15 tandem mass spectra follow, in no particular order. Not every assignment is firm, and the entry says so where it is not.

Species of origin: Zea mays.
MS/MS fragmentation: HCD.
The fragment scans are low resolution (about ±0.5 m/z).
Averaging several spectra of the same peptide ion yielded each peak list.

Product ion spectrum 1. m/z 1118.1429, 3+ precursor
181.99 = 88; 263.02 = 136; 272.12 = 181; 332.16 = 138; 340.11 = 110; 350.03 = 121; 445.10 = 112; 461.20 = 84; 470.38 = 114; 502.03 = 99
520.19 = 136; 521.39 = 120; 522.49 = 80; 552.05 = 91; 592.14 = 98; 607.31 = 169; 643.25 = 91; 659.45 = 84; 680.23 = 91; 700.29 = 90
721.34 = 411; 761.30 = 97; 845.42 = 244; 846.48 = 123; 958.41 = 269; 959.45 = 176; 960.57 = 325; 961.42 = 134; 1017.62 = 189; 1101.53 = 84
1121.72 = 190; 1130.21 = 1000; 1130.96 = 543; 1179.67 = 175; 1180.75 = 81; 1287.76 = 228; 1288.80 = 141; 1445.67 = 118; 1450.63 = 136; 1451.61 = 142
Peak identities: y20^2+ (1130.21), y17^2+ (960.57), y15-18^2+ (845.42), y18^2+ (1017.62), y2 (272.12), y13 isotope (1451.61), b3-18 (332.16), b2 (263.02), y13 (1450.63), b3 (350.03), y26^2+ (1445.67), b4-18 (445.10), b6^2+ (340.11), b5 (592.14), y5 (643.25), y6 (700.29), y10 (1101.53)
Candidate peptides: {"DM[+15.9949]SLESVSEVPQ[+0.9840]NPDQEPDHNASEGNQEPR": "uncertain", "DM[+15.9949]SLESVSEVPQN[+0.9840]PDQEPDHNASEGNQEPR": "outside chance", "DM[+15.9949]SLESVSEVPQNPDQ[+0.9840]EPDHNASEGNQEPR": "outside chance"}

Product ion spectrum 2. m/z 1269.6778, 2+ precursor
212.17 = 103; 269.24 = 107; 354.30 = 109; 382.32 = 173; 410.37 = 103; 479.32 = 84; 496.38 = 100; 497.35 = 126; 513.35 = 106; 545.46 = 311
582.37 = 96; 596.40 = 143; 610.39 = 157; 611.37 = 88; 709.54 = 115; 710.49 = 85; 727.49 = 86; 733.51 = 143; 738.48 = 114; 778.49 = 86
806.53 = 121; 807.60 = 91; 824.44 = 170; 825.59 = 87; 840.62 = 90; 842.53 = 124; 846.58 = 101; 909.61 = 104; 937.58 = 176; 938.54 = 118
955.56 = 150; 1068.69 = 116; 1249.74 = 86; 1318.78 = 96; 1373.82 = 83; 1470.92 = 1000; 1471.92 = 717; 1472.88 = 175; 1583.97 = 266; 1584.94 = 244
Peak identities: y16 (1470.92), y16 isotope (1471.92), y5 (545.46), y17 (1583.97), y17 isotope (1584.94), b9-18 (937.58), b8-18 (824.44), b6 (610.39), b9 (955.56), y7 (733.51), b5 (497.35), b8 (842.53), b10 (1068.69), y8 (846.58), a6 (582.37), b8-18 isotope (825.59), b5-18 (479.32), y15 (1373.82)
Candidate peptides: {"DLPNGLMTILPGSSGPAALSTPVTTK": "probable"}
Elemental formula: C111H188N28O37S

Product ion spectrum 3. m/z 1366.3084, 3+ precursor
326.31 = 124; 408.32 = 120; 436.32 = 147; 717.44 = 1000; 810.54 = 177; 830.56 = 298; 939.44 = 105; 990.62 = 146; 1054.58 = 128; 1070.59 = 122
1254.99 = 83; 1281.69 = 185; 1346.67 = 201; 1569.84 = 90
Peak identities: y6 (717.44), y7 (830.56), y11 (1346.67), b5-18 (436.32), y9-18 (1070.59), b27^2+ (1569.84)
Candidate peptides: {"ELPGGLPLM[+15.9949]KPEDYQYFGTLLNEEEEEELSPEEQK": "uncertain"}

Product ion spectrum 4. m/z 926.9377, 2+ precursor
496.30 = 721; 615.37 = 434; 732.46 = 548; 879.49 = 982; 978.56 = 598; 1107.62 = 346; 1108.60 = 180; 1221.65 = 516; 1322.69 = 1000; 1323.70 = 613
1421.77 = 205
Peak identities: y11 (1322.69), y7 (879.49), y11 isotope (1323.70), y8 (978.56), y6 (732.46), y10 (1221.65), y9 (1107.62), y12 (1421.77), y9 isotope (1108.60)
Candidate peptides: {"C[+57.0215]AISVTNEVFGDPC[+57.0215]RK": "probable"}
Elemental formula: C77H125N23O26S2

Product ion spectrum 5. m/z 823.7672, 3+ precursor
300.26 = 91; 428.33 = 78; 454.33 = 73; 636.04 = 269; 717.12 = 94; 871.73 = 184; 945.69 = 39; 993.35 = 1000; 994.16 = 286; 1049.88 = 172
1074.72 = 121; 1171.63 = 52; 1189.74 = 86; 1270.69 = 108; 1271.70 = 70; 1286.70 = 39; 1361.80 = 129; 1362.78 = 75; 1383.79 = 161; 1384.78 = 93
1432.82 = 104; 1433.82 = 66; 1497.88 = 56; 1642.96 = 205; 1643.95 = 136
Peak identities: y18^2+ (993.35), y15 (1642.96), y16^2+ (871.73), y19^2+ (1049.88), y15 isotope (1643.95), y12 (1361.80), y9 (1074.72), y13 (1432.82), y13^2+ (717.12), y10 (1189.74), y12 isotope (1362.78), y4-18 (454.33), y13 isotope (1433.82), y10-18 (1171.63), y8 (945.69), y11-18 (1286.70)
Candidate peptides: {"EELIWGVPLAGDDERTDTVLLK": "probable"}
Elemental formula: C110H177N27O37

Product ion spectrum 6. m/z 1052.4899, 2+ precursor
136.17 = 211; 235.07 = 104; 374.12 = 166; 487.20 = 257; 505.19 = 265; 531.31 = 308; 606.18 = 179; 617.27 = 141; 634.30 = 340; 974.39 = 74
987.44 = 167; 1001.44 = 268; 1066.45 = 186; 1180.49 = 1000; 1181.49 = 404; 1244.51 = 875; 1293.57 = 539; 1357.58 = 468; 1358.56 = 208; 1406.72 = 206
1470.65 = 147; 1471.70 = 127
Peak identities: y10 (1244.51), y11 (1357.58), b5 (634.30), y5 (531.31), y8 (1001.44), b4 (487.20), immonium Y (136.17), y11 isotope (1358.56), a5 (606.18), y12 (1470.65), b5-17 (617.27), y12 isotope (1471.70), b8 (974.39)
Candidate peptides: {"ELEDFLINEC[+57.0215]M[+15.9949]YSGIVR": "probable"}
Elemental formula: C91H142N22O31S2

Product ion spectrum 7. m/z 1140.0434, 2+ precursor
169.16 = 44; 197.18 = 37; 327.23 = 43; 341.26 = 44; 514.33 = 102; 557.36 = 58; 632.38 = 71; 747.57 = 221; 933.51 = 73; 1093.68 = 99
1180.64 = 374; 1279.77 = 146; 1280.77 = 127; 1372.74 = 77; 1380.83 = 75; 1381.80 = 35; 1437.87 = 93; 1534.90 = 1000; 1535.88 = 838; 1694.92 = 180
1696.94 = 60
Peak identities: y15 (1534.90), y15 isotope (1535.88), y11 (1180.64), y7 (747.57), y16 (1694.92), y12 (1279.77), y12 isotope (1280.77), b5 (514.33), y10 (1093.68), y14 (1437.87), y13 (1380.83), y9 (933.51), a6 (557.36), y13 isotope (1381.80)
Candidate peptides: {"AEIEAAC[+57.0215]PGTVSC[+57.0215]ADIVAFAAR": "probable"}
Elemental formula: C96H155N27O33S2

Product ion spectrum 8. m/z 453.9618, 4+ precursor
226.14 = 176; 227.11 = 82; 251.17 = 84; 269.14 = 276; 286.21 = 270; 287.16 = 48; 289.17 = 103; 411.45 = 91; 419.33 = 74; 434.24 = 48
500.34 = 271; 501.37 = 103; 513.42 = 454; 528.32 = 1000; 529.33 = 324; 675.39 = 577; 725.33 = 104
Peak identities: b4 (528.32), b5 (675.39), y8^2+ (513.42), b4 isotope (529.33), b2-17 (269.14), a4 (500.34), b2 (286.21), y2-18 (289.17), y3-17 (419.33)
Candidate peptides: {"ERLEFLDADKC[+57.0215]EC[+57.0215]K": "probable"}
Elemental formula: C75H121N21O27S2

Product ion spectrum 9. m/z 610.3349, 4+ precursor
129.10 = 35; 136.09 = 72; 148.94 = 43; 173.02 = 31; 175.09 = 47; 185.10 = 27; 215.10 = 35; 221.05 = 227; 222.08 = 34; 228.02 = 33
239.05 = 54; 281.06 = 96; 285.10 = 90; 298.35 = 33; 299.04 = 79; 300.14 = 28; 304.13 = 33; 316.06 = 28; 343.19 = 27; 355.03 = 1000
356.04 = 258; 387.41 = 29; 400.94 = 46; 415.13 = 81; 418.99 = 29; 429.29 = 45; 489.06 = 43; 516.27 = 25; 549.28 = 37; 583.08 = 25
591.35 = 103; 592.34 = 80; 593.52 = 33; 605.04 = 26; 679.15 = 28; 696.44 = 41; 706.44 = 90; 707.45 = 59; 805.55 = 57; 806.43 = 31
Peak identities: y5 (591.35), y6 (706.44), immonium Y (136.09), y7 (805.55), y1 (175.09), b7-18 (696.44), y7 isotope (806.43), b2 (173.02), y3 (387.41)
Candidate peptides: {"ATSDLLLVQSDLYTLVDGFVIR": "probable"}
Elemental formula: C111H180N26O35

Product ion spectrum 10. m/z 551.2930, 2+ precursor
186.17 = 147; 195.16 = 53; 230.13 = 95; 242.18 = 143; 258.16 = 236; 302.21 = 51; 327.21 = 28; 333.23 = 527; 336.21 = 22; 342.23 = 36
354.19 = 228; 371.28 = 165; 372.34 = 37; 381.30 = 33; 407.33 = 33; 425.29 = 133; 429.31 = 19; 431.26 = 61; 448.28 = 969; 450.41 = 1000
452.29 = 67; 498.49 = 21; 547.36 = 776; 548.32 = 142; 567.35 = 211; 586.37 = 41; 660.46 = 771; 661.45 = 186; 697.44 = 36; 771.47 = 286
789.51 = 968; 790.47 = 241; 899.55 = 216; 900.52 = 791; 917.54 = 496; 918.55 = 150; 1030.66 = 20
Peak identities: y8-18^2+ (450.41), y4 (448.28), y7 (789.51), y8-17 (900.52), y5 (547.36), y6 (660.46), y3 (333.23), y8 (917.54), y7-18 (771.47), y7 isotope (790.47), y8-18 (899.55), y6 isotope (661.45), y8 isotope (918.55), y2-18 (186.17), y5 isotope (548.32), b4-17 (425.29), y4-17 (431.26), y9 (1030.66)
Candidate peptides: {"ALQELVDEGK": "secure"}
Elemental formula: C47H80N12O18

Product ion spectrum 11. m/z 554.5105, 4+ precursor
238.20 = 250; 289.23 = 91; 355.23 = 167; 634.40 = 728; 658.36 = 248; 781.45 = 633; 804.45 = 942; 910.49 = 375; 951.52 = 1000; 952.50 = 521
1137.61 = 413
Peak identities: y7 (951.52), y6 (804.45), b6 (634.40), b7 (781.45), y7 isotope (952.50), y9 (1137.61), b8 (910.49)
Candidate peptides: {"AQHPAEFEPASVFFTHDER": "probable"}
Elemental formula: C100H139N27O31

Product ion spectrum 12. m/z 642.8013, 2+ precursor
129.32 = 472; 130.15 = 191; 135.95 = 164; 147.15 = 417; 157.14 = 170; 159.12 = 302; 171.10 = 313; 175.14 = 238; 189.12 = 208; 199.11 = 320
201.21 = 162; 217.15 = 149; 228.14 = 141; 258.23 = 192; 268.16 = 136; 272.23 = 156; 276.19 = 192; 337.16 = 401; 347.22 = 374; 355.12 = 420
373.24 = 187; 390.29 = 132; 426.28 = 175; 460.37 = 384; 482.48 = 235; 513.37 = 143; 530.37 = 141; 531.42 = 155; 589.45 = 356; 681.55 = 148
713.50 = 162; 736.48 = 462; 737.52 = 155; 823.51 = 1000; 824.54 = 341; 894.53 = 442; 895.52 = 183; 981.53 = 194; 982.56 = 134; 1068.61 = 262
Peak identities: y7 (823.51), y6 (736.48), y8 (894.53), y1 (147.15), y4 (460.37), y3 (347.22), y5 (589.45), y7 isotope (824.54), b2-18 (199.11), y10 (1068.61), y9-18^2+ (482.48), a2 (189.12), y9 (981.53), y2-18 (258.23), y2 or a3 (276.19), b4-18 (373.24), y8 isotope (895.52), y6 isotope (737.52), b2 (217.15), y9 isotope (982.56)
Candidate peptides: {"ESSSASFELAEK": "secure"}
Elemental formula: C54H85N13O23

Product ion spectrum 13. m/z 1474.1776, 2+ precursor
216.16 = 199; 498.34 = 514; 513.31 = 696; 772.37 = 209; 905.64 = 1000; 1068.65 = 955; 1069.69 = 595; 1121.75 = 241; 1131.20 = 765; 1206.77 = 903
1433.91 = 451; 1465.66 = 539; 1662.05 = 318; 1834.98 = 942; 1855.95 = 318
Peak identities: y9 (905.64), y10 (1068.65), y10 isotope (1069.69), prec-18^2+ (1465.66), y13 (1433.91), y15 (1662.05), y21-18^2+ (1121.75), b7-17 (772.37)
Candidate peptides: {"EGEGWETPEVGDEVEVHYTGTLLDGTK": "uncertain"}

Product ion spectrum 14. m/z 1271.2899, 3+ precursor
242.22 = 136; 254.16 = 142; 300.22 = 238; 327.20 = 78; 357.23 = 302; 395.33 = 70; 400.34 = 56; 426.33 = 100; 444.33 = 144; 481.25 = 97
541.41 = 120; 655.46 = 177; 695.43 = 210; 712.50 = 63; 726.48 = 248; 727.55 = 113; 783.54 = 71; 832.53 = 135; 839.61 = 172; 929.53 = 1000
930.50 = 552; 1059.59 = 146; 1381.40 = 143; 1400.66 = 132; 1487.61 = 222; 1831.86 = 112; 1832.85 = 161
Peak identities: y8 (929.53), y8 isotope (930.50), b7 (726.48), y27^2+ (1487.61), y6 (695.43), b6 (655.46), b8 (839.61), y7 (832.53), y12 (1400.66), b7 isotope (727.55), y16 (1831.86)
Candidate peptides: {"ANLQDLAILTGGEVITEELGM[+15.9949]NLENVEPHMLGSC[+57.0215]K": "uncertain"}

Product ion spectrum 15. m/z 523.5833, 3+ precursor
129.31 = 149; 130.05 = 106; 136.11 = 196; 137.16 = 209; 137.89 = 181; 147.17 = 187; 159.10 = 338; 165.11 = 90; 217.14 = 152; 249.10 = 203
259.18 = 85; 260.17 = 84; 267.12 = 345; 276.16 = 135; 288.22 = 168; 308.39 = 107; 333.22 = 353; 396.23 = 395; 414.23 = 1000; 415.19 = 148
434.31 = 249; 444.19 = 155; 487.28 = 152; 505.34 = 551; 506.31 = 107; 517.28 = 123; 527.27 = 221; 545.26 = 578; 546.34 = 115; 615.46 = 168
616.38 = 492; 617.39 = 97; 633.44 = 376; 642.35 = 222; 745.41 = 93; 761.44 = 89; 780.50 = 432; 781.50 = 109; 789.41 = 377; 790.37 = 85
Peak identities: b3 (414.23), b4 (545.26), y4 (505.34), y5-17 (616.38), y6 (780.50), b3-18 (396.23), b6 (789.41), y5 (633.44), y2 (333.22), b2 (267.12), immonium W (159.10), y3 (434.31), b5 (642.35), b4-18 (527.27), b2-18 (249.10), y1 (147.17), y4-18 (487.28), b3 isotope (415.19), a4 (517.28), b4 isotope (546.34), y6 isotope (781.50), y4 isotope (506.31), y5-17 isotope (617.39), b6 isotope (790.37)
Candidate peptides: {"EHFMPFFQATWK": "secure"}
Elemental formula: C77H101N17O17S